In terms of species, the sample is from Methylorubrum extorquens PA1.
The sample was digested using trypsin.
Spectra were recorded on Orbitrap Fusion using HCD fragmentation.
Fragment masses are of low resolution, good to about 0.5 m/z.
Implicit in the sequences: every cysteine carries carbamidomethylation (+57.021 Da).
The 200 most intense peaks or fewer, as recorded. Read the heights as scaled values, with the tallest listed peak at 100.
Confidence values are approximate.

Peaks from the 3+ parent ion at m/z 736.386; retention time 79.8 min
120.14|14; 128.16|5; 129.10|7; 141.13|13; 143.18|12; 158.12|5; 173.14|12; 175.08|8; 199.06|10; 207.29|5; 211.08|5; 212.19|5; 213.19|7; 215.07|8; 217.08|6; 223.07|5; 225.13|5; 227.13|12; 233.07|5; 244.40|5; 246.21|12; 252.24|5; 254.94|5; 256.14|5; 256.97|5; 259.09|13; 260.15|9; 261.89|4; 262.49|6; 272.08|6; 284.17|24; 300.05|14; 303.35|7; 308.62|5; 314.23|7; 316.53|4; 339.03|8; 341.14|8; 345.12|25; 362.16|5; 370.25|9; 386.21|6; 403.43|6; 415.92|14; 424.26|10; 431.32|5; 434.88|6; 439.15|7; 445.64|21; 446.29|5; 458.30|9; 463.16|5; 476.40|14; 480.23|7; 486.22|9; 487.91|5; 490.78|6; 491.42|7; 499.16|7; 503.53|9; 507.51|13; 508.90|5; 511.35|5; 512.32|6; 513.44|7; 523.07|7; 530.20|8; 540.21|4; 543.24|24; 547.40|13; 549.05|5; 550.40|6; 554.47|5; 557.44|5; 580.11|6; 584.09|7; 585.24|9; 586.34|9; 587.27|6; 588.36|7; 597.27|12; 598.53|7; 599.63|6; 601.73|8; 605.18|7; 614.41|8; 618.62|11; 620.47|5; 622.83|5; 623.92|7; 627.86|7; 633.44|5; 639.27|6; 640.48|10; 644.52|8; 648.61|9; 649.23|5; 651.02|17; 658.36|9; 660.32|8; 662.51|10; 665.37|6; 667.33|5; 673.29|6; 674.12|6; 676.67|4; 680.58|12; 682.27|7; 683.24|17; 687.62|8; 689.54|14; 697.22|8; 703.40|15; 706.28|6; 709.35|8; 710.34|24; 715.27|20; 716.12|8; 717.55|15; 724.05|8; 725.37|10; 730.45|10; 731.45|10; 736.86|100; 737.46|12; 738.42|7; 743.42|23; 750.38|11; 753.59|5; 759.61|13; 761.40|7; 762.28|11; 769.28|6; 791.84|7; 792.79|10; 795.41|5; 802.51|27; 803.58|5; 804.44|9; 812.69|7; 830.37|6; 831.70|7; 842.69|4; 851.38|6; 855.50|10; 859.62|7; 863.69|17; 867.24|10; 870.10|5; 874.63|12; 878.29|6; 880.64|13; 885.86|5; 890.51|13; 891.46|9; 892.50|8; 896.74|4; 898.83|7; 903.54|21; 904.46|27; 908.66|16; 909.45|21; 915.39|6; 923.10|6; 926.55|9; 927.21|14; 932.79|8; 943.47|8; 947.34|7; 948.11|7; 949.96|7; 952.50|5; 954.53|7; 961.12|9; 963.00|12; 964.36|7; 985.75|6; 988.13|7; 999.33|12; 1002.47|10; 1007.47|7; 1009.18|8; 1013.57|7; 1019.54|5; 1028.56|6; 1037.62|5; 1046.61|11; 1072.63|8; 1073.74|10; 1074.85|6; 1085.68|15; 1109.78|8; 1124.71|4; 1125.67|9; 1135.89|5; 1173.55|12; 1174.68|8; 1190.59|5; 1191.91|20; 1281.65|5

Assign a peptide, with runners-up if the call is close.
[Gln->pyro-Glu]-QVQHAITFPEGLTSEQIVAR, 99%

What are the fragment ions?
imm F 120.14, y1 175.08, b2 211.08, y2 246.21, y3 345.12, y4 458.30, b4 476.40, b9++ 503.53, b5 547.40, y5 586.34, y11++ 601.73, b6 660.32, b13++ 703.40, y6 715.27, y6 isotope 716.12, y13++ 724.05, prec-H2O+++ 730.45, b7 761.40, y7 802.51, y7 isotope 803.58, y8 903.54, b8 908.66, y18++ 999.33, y10 1073.74, y10 isotope 1074.85

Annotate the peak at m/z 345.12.
The peak at m/z 345.12 belongs to y3, i.e. the last 3 residues (VAR), charge 1+.

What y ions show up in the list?
y1, y2, y3, y4, y5, y6, y7, y8, y10, y11, y13 and y18.

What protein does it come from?
Endolytic murein transglycosylase (mltG, A0A1P8QKY2), residues 157 to 176; the same sequence is also encoded elsewhere (other genes: 1).